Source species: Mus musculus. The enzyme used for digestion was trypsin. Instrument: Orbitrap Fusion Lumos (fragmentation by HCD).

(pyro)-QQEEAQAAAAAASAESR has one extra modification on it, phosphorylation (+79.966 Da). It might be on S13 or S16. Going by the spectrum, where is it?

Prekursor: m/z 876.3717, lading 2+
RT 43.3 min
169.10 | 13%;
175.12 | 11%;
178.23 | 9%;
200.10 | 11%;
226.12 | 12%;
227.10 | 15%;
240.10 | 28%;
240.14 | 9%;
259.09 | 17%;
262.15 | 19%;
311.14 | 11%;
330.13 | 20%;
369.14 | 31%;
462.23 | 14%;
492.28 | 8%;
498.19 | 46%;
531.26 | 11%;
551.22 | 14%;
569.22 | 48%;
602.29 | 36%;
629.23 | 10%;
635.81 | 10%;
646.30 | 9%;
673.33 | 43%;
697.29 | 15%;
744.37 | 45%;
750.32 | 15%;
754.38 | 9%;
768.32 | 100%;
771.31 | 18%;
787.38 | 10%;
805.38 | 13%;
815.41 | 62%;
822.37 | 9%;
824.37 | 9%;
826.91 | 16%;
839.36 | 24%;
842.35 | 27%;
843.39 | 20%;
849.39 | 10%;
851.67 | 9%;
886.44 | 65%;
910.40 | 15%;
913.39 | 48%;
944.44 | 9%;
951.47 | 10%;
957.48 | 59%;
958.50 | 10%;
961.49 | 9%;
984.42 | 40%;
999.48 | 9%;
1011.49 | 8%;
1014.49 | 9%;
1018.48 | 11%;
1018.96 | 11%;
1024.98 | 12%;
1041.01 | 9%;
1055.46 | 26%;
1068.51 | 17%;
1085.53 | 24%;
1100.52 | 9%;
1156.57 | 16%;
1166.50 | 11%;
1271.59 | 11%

Ion evidence (y2 at 262.15 and y4 at 462.23) fits S13, not S16. Answer: S13 ((pyro)-QQEEAQAAAAAAS(ph)AESR).

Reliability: 99%
Ion assignments: 175.12 -> y1, 262.15 -> y2, 462.23 -> y4, 629.23 -> y5, 771.31 -> y7, 842.35 -> y8, 913.39 -> y9, 984.42 -> y10, 1055.46 -> y11, 240.10 -> b2, 369.14 -> b3, 498.19 -> b4, 569.22 -> b5, 697.29 -> b6, 768.32 -> b7, 839.36 -> b8, 910.40 -> b9, 531.26 -> y5-H3PO4, 602.29 -> y6-H3PO4, 673.33 -> y7-H3PO4, 744.37 -> y8-H3PO4, 815.41 -> y9-H3PO4, 886.44 -> y10-H3PO4, 957.48 -> y11-H3PO4, 1085.53 -> y12-H3PO4, 1166.50 -> y12-NH3, 1156.57 -> y13-H3PO4, 551.22 -> b5-H2O, 750.32 -> b7-H2O, 200.10 -> int(AQ), 259.09 -> int(EE), 330.13 -> int(EEA)